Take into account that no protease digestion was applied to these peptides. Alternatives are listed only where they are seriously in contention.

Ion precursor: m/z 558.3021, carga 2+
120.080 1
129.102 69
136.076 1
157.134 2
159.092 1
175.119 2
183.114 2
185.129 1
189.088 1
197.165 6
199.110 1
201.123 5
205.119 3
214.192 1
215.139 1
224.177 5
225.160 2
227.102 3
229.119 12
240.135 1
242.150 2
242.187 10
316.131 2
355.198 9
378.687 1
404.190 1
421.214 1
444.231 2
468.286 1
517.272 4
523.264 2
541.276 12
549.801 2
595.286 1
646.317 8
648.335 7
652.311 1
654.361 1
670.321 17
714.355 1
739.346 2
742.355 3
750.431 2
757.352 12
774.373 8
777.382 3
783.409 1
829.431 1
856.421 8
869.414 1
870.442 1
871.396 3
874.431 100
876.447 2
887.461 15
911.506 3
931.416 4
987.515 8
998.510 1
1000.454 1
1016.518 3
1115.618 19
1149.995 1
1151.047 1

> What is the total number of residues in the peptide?
Residue count: 9.

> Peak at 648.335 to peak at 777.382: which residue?
For a gap of 129.047, the match is glutamate (E), with residue mass 129.043.

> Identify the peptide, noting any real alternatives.
#1 KLPEKWESV 0.99

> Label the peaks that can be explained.
205.119: y2; 648.335: y5; 777.382: y6; 874.431: y7; 987.515: y8; 242.187: b2; 468.286: b4; 911.506: b7; 856.421: y7-H2O; 224.177: b2-H2O; 225.160: b2-NH3; 214.192: a2; 549.801: precursor-NH3++; 1115.618: precursor; 355.198: internal-PEK; 541.276: internal-PEKW; 670.321: internal-PEKWE; 757.352: internal-PEKWES; 159.092: imm W